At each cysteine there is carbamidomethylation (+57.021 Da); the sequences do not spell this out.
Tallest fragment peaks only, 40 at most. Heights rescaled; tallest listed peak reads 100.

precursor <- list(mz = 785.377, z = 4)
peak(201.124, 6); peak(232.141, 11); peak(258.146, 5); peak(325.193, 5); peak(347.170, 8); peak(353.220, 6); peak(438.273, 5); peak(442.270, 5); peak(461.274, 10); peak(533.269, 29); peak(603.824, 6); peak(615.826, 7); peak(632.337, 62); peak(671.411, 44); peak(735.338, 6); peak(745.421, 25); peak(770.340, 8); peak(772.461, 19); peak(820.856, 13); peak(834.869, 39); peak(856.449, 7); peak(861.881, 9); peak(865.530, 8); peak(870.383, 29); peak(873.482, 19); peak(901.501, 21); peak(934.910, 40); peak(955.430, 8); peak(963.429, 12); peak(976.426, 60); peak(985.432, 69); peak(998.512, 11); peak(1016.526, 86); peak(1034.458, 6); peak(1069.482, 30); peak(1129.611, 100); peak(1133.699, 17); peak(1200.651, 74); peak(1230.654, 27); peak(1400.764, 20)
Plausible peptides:
1. DLTTAETFHWEHAEAETPAQQIVSVN(deam)GR (prob. 0.90)
Molecular formula: C136H204N38O48
Calculated mass: 3137.4690 Da
Explained intensity: 45%
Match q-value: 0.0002
Organism: Toxoplasma gondii
Measured neutral mass: 3137.479 Da
Fragment annotation:
b17(2+)	985.432
y6	632.337
b17-18(2+)	976.426
b16(2+)	934.910
b14(2+)	834.869
b19(2+)	1069.482
b15(2+)	870.383
y5	533.269
y7	745.421
y8	873.482
y2	232.141
y3	347.170
y8-17	856.449
a2	201.124

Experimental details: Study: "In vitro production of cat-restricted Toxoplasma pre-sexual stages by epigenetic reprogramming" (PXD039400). Species in the dataset: Homo sapiens and Toxoplasma gondii RH. Experimental condition: strain: RH AP2XII-1 mAID / AP2XI-2 mAID; material: infected human foreskin fibroblast cells; genotype: AP2XII-1 and AP2XI-2 conditional double knockdown (auxin-inducible degron); treatment: indole-3-acetic acid (AP2 depletion); time: 48 h; medium: DMEM with 10% fetal bovine serum. The protease here was trypsin. Spectra from Q Exactive HF.